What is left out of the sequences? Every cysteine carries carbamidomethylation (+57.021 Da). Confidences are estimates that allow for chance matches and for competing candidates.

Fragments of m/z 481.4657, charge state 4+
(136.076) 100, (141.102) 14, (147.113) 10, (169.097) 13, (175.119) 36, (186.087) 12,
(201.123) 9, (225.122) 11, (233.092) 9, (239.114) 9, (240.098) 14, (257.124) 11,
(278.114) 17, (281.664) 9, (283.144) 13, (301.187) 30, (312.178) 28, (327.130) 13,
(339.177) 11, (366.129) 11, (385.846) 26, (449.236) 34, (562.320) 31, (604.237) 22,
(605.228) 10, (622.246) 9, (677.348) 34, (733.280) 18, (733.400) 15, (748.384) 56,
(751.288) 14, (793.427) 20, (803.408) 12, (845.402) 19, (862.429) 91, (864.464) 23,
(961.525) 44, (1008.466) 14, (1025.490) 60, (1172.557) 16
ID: QQSYDEFYNADLHHR (prob. 99%)
Monoisotopic mass: 1921.8343 Da; Explained intensity: 74%; Protein's organism: Nitrososphaera viennensis; Measured neutral mass: 1921.834 Da; Stretches of unproven order: S3-D5
Assignments:
- imm Y, 136.076
- y7, 862.429
- y8, 1025.490
- y6, 748.384
- y1, 175.119
- y5, 677.348
- y3, 449.236
- y4, 562.320
- y2, 312.178
- b5-H2O, 604.237
- y7-NH3, 845.402
- b6-H2O, 733.280
- internal YN, 278.114
- y9, 1172.557
- b2-NH3, 240.098
- y8-NH3, 1008.466
- b6, 751.288
- b3-NH3, 327.130
- internal NA, 186.087
- b2, 257.124
- internal SYD, 366.129
- y3²⁺, 225.122
- y5²⁺, 339.177
- y4²⁺, 281.664
- b5, 622.246
- b2-H2O, 239.114

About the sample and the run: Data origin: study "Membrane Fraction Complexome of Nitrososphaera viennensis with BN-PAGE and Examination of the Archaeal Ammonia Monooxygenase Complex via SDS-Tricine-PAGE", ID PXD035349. Origin (species): Nitrososphaera viennensis EN76. Membrane fractions were isolated by ultracentrifugation, solubilised with DDM and separated by 3-12% BN-PAGE or 15% SDS-Tricine-PAGE. Gel bands were reduced, alkylated and digested with trypsin, chymotrypsin or GluC, then desalted on C18 StageTips. Analysis by nanoLC-MS/MS on a Q Exactive HF-X with HCD. Conditions of this sample: strain: EN76; material: membrane fraction; medium: freshwater medium with ammonium chloride and pyruvate; setting: continuous bioreactor culture; extract: n-dodecyl-beta-D-maltoside solubilised membrane proteins, gel bands. Protein digestion was performed with trypsin. Fragments with a clear isotope pattern were recalculated as singly charged ions.